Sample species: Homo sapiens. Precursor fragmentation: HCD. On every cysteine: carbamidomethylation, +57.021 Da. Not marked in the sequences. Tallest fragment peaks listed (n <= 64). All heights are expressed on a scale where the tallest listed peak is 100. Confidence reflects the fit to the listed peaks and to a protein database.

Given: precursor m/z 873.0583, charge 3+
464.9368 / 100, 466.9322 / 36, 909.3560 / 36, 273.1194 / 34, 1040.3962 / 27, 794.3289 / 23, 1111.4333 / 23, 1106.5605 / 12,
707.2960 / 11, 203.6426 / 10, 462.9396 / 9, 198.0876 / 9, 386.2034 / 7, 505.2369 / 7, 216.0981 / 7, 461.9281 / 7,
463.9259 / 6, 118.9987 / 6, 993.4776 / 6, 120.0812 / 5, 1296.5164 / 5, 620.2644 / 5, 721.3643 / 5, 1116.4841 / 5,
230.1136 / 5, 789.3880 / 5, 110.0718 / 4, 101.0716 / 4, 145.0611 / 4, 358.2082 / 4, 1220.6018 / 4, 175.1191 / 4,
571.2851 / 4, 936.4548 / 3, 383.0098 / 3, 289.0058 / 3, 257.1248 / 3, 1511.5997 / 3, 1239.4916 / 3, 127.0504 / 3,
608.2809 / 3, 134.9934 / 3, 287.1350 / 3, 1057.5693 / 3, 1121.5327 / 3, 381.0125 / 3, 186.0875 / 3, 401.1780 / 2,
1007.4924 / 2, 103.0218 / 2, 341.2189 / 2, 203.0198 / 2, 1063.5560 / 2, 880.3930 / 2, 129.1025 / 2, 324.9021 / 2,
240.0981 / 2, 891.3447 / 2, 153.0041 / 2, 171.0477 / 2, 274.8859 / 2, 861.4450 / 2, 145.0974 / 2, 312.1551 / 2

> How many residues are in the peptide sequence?
The peptide has 25 residues.

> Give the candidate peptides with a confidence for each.
(carb)-TAGINADGHLINTGQAMDSSDNSER
P(correct): 99%

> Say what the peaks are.
  101.07 imm(Q)
  110.07 imm(H)
  145.06 b1
  175.12 y1
  186.09 internal NA
  198.09 b2-H2O
  216.10 b2
  257.12 internal GQA
  273.12 b3
  287.14 y2-NH3
  341.22 internal LIN
  358.21 a4
  386.20 b4
  401.18 internal NTGQ
  505.24 y4
  571.29 b6
  620.26 y5
  707.30 y6
  789.39 b16^2
  794.33 y7
  880.39 b9
  891.34 y8-H2O
  909.36 y8
  993.48 b10
  1040.40 y9
  1106.56 b11
  1111.43 y10
  1116.48 y21^2
  1220.60 b12
  1239.49 y11
  1296.52 y12
  1511.60 y14

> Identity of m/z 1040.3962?
The peak at m/z 1040.3962 comes from y9, that is, the last 9 residues (MDSSDNSER), charge 1+.

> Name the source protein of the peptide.
Transcription factor Sp3 (SP3, Q02447), residues 287 to 311.

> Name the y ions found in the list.
y1, y4, y5, y6, y7, y8, y9, y10, y11, y12, y14 and y21.

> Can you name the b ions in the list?
b1, b2, b3, b4, b6, b9, b10, b11, b12 and b16.